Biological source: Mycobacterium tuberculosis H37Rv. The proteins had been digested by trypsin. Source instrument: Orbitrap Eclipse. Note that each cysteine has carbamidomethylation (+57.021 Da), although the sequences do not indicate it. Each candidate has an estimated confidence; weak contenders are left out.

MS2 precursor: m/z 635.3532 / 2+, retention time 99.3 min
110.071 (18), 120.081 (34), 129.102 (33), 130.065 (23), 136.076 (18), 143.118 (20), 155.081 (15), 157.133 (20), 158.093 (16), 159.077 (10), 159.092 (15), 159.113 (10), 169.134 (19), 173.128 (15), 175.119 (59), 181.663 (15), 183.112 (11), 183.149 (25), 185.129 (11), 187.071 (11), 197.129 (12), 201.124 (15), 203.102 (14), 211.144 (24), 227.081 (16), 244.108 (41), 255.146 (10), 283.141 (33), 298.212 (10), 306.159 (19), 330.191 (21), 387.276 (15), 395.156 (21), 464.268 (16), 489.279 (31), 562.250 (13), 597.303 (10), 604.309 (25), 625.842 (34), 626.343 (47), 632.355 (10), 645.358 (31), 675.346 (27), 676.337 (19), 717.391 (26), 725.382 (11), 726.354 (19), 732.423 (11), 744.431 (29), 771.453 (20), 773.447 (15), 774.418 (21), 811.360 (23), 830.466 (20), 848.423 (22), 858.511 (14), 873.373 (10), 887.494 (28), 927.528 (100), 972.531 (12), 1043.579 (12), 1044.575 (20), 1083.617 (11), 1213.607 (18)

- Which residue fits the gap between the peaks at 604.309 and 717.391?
  Observed 113.082, residue mass 113.084, matched to leucine or isoleucine (L/I).

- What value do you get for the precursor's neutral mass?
  Evaluating 2 × (m/z − 1.00728) gives 1268.692 Da.

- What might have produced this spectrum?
  WGVPLIDGGTVR (0.99)

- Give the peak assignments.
  158.09: y1-NH3, 159.09: Imm-W, 175.12: y1, 244.11: b2, 464.27: y9++, 489.28: y5, 604.31: y6, 626.34: precursor-H2O++, 717.39: y7, 830.47: y8, 927.53: y9, 1083.62: y11

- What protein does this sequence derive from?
  Probable enoyl-CoA hydratase EchA5 (Enoyl hydrase) (Unsaturated acyl-CoA hydratase) (Crotonase) (echA5, I6Y4E8), residues 133 to 144.